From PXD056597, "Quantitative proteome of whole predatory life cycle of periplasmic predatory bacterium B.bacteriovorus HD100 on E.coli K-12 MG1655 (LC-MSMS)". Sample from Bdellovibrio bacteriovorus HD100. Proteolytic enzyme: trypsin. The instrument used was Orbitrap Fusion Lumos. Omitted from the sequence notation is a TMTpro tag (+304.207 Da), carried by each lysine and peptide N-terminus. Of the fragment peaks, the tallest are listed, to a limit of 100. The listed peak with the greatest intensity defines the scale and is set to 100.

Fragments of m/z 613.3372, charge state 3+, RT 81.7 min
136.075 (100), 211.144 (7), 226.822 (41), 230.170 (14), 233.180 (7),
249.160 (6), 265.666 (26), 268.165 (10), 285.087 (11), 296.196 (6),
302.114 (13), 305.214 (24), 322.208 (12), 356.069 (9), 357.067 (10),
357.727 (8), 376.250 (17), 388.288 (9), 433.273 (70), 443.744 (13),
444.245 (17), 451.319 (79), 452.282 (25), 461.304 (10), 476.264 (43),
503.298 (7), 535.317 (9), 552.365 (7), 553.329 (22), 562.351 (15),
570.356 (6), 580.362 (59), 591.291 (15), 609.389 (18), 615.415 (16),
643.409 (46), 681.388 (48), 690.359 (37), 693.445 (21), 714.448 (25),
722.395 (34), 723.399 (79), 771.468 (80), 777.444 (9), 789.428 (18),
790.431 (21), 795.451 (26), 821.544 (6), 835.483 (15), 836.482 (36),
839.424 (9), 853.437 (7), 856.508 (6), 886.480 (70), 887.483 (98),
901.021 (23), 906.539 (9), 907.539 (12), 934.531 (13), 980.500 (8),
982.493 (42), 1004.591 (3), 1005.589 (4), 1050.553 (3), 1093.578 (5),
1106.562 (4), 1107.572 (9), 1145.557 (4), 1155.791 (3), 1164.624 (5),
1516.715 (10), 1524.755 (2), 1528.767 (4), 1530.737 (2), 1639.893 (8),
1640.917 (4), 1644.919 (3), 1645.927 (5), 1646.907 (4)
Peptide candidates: {"FTQWDYLEK": 0.99}
Mods: only the fixed ones
Elemental formula: C75[13C]14H130N14[15N]4O23
Calculated mass: 1836.9907 Da
Share of listed intensity explained: 28%
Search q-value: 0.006
Source protein: Uncharacterized protein (Bd3119, Q6MIN4)
Protein positions: 423-431
Protein's organism: Bdellovibrio bacteriovorus
Measured neutral mass: 1836.990 Da
Residues whose order the peaks leave open: W4-D5
Interpreted peaks: {"imm. Y": 136.075, "whole tag": 305.214, "y1": 451.319, "b1": 452.282, "b2-H2O": 535.317, "b2": 553.329, "y2-H2O": 562.351, "y2": 580.362, "b3": 681.388, "y3": 693.445, "y4": 856.508, "b5": 982.493, "b6": 1145.557}